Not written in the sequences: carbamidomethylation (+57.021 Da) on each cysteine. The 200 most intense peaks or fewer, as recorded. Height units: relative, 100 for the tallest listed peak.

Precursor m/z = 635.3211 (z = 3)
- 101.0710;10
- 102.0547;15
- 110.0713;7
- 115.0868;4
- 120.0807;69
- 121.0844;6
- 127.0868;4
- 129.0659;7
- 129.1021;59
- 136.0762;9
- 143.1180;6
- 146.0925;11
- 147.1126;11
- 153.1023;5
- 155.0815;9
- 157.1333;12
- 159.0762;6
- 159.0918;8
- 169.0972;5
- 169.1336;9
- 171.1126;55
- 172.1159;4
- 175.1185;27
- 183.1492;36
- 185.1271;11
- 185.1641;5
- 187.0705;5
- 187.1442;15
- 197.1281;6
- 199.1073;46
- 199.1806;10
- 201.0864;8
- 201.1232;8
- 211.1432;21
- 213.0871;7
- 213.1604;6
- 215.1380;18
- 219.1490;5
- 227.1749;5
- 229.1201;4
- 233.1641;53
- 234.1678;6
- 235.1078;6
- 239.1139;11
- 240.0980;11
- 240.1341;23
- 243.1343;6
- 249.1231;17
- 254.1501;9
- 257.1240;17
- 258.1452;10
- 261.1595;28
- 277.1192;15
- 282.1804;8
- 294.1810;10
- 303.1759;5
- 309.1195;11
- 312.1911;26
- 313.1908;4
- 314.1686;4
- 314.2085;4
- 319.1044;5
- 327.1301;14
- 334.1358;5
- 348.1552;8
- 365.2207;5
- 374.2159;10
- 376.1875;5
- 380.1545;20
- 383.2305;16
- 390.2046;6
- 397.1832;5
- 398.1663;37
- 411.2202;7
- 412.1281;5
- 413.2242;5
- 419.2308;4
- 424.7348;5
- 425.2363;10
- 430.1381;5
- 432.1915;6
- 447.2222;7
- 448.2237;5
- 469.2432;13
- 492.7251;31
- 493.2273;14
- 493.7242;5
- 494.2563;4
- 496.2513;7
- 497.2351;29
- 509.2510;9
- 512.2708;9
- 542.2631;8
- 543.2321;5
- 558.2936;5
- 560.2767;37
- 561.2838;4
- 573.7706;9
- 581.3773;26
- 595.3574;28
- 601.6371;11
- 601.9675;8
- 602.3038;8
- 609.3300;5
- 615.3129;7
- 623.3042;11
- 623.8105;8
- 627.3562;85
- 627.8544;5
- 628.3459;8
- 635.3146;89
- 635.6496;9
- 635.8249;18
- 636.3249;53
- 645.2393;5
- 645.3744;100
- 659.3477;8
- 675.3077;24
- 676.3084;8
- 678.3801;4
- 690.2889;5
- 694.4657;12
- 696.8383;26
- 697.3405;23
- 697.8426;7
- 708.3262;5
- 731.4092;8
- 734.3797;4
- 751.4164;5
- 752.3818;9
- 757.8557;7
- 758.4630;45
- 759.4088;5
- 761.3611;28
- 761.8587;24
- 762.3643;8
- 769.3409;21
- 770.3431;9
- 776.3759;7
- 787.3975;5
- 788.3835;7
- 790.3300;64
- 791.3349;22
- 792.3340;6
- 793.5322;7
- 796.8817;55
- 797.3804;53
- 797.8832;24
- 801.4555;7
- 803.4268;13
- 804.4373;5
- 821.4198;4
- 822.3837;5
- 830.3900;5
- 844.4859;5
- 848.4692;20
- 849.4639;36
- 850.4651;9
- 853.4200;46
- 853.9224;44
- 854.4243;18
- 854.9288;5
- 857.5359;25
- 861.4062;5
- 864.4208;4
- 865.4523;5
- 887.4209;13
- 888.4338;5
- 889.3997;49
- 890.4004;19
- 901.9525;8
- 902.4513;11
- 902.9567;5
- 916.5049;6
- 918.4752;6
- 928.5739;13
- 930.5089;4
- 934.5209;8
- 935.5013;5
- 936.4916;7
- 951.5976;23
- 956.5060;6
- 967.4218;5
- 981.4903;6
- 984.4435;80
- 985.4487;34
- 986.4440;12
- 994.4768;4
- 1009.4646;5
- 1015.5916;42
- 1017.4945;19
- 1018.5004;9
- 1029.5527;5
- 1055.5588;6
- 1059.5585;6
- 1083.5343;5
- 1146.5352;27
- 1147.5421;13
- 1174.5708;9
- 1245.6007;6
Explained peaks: 175.1185 -> y1, 303.1759 -> y2, 374.2159 -> y3, 560.2767 -> y5, 675.3077 -> y6, 790.3300 -> y7, 889.3997 -> y8, 1017.4945 -> y9, 509.2510 -> y9^2, 1146.5352 -> y10, 573.7706 -> y10^2, 1245.6007 -> y11, 623.3042 -> y11^2, 696.8383 -> y12^2, 761.3611 -> y13^2, 796.8817 -> y14^2, 853.4200 -> y15^2, 901.9525 -> y16^2, 601.6371 -> y16^3, 199.1073 -> b2, 312.1911 -> b3, 383.2305 -> b4, 512.2708 -> b5, 542.2631 -> y5-H2O, 294.1810 -> b3-H2O, 365.2207 -> b4-H2O, 494.2563 -> b5-H2O, 171.1126 -> a2, 635.3146 -> precursor^3, 282.1804 -> internal PLA, 314.1686 -> internal LAE, 348.1552 -> internal AEF, 376.1875 -> internal EFV, 411.2202 -> internal PLAE, 447.2222 -> internal AEFV, 558.2936 -> internal PLAEF, 101.0710 -> imm Q, 102.0547 -> imm E, 120.0807 -> imm F, 121.0844 -> imm F iso1, 172.1159 -> a2 iso1, 561.2838 -> y5 iso1, 601.9675 -> y16^3 iso1, 602.3038 -> y16^3 iso2, 623.8105 -> y11^2 iso1, 635.6496 -> precursor^3 iso1, 676.3084 -> y6 iso1, 697.3405 -> y12^2 iso1, 697.8426 -> y12^2 iso2, 761.8587 -> y13^2 iso1, 762.3643 -> y13^2 iso2, 791.3349 -> y7 iso1, 792.3340 -> y7 iso2, 797.3804 -> y14^2 iso1, 797.8832 -> y14^2 iso2, 853.9224 -> y15^2 iso1, 854.4243 -> y15^2 iso2, 854.9288 -> y15^2 iso3, 890.4004 -> y8 iso1, 902.4513 -> y16^2 iso1, 902.9567 -> y16^2 iso2, 1018.5004 -> y9 iso1, 1147.5421 -> y10 iso1
Hits:
#1 TPLAEFVEKVDDGEAQR (99%)
Molecular formula: C82H130N22O30
Monoisotopic mass: 1902.9323 Da
Intensity explained: 41%
Bonds covered: 15 of 16
Precursor neutral mass: 1902.941 Da
Residues whose order the peaks leave open: G13-E14

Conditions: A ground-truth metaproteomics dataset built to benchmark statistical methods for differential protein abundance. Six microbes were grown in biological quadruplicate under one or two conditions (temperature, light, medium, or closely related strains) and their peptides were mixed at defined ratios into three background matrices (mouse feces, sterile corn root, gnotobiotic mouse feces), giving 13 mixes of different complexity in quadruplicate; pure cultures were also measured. The peptides come from proteins digested with trypsin. Data were collected with HCD fragmentation on Orbitrap Exploris 480.